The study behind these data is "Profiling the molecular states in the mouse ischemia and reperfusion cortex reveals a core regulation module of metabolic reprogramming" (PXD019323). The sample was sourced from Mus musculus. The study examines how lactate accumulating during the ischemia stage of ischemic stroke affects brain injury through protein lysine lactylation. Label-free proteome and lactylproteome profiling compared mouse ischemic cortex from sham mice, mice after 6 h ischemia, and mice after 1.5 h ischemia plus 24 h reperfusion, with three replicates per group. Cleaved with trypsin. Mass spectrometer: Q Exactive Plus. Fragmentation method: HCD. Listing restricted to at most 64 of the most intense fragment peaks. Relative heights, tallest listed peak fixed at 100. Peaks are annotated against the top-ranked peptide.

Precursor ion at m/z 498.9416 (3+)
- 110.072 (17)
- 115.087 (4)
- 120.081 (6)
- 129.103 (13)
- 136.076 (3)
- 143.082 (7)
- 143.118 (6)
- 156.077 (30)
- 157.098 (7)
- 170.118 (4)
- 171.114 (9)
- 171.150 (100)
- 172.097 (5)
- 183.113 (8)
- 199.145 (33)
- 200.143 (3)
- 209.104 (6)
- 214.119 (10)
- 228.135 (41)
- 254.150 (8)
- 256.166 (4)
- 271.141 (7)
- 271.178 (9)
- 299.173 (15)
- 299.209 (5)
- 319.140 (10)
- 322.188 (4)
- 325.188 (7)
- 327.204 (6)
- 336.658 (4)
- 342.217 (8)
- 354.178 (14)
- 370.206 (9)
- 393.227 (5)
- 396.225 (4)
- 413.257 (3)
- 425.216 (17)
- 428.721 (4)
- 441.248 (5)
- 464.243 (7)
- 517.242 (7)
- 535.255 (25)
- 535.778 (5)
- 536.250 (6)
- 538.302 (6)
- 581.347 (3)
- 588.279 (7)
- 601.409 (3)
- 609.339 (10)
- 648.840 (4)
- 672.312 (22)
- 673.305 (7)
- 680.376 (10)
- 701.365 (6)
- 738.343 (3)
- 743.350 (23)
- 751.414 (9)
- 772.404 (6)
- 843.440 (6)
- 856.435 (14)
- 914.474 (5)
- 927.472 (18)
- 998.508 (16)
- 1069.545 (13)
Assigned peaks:
y1 +H	156.077
y2 +Y	319.140
y8	998.508
y9 +A	1069.545
y12^2 +AGV	648.840
b2 +VV	199.145
b4 +AG	327.204
a2	171.150
a4	299.209
internal-VAG	228.135
internal-AGVA	299.173
imm(H)	110.072
imm(Y)	136.076
Shortlist:
* VVAGVATALGHK(lac)YH, 0.35
Observed mass: 1493.803 Da